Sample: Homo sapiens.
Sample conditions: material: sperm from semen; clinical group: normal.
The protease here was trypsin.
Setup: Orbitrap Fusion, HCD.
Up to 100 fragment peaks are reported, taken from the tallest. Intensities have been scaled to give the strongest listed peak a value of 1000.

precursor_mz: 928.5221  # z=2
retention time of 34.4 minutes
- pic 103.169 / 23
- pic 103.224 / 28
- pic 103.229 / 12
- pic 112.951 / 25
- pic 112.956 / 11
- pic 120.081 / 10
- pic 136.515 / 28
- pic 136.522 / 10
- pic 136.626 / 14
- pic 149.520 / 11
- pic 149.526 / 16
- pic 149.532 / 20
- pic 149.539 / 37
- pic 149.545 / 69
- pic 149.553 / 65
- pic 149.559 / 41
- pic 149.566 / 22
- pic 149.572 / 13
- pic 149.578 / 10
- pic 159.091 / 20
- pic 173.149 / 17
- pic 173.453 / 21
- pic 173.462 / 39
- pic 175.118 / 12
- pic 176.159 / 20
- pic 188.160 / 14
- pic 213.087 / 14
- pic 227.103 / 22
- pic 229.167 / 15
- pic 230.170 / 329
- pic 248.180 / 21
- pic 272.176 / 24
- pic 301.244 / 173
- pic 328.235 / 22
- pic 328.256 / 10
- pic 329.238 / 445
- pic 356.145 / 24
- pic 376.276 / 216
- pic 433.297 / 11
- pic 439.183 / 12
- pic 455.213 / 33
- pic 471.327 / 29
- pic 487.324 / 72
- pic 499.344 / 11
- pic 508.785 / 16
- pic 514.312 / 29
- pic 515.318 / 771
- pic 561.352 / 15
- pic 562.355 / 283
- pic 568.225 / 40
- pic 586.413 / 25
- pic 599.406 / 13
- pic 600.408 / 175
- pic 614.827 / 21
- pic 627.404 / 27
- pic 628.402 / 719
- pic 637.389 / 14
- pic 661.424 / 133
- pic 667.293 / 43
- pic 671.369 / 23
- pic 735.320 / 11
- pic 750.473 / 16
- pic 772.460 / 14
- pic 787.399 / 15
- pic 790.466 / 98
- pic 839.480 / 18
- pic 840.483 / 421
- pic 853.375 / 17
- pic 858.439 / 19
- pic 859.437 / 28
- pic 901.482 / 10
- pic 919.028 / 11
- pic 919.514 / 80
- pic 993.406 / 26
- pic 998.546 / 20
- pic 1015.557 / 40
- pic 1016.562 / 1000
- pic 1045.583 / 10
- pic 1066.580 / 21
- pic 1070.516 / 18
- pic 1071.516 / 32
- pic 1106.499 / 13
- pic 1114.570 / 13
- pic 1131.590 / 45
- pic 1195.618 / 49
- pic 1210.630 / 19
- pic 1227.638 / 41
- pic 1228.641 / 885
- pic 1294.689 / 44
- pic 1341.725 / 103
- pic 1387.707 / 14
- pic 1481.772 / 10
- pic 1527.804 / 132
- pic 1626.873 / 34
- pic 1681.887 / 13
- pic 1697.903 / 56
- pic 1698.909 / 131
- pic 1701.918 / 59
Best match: [TMT6plex]-VWIPDPEEVWK[TMT6plex] (99%)
Modified residues: a TMT 6/10/11-plex tag on the N-terminus and a TMT 6/10/11-plex tag on K11
Formula: C84[13C]8H136N16[15N]2O22
Calculated mass: 1855.0286 Da
Mass error: +0.6 ppm
Observed mass: 1855.030 Da
Ions assigned: 159.091 = imm(W); 213.087 = int. PD; 227.103 = int. PE; 230.170 = whole tag; 301.244 = a1; 329.238 = b1; 356.145 = int. PEE; 376.276 = y1; 439.183 = int. PDPE; 455.213 = int. PEEV; 487.324 = a2; 508.785 = y6++; 515.318 = b2; 562.355 = y2; 568.225 = int. PDPEE; 600.408 = a3; 614.827 = y8++; 628.402 = b3; 661.424 = y3; 667.293 = int. PDPEEV; 671.369 = y9++; 772.460 = y4-H2O; 790.466 = y4; 840.483 = b5; 919.514 = y5; 998.546 = y6-H2O; 1016.562 = y6; 1066.580 = b7; 1114.570 = y7-NH3; 1131.590 = y7; 1195.618 = b8; 1210.630 = y8-H2O; 1228.641 = y8; 1294.689 = b9; 1341.725 = y9; 1527.804 = y10